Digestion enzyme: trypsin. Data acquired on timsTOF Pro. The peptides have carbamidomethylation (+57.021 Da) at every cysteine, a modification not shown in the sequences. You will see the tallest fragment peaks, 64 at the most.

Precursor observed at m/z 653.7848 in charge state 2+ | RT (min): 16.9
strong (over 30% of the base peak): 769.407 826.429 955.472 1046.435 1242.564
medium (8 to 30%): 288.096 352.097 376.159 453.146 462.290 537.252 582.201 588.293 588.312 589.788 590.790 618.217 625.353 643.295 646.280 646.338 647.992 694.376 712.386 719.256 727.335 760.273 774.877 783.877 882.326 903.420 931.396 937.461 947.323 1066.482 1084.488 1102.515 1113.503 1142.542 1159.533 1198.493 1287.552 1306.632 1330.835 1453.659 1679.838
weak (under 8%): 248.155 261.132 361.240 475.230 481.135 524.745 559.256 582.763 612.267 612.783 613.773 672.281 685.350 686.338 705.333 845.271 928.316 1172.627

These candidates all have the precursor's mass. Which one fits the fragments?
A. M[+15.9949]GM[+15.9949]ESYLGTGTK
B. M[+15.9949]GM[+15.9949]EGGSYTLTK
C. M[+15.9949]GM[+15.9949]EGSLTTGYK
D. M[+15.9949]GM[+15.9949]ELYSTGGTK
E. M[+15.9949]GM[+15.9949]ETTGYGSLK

(B)

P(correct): 0.99
Assignments: 352.097 (b_3), 361.240 (y_3), 453.146 (a_4), 462.290 (y_4), 481.135 (b_4), 618.217 (b_7-CH4SO), 625.353 (y_5), 694.376 (y_6-H2O), 712.386 (y_6), 769.407 (y_7), 826.429 (y_8), 845.271 (b_8), 882.326 (b_9-CH4SO), 928.316 (b_9-H2O), 937.461 (y_9-H2O), 955.472 (y_9), 1084.488 (y_10-H2O), 1102.515 (y_10), 1159.533 (y_11)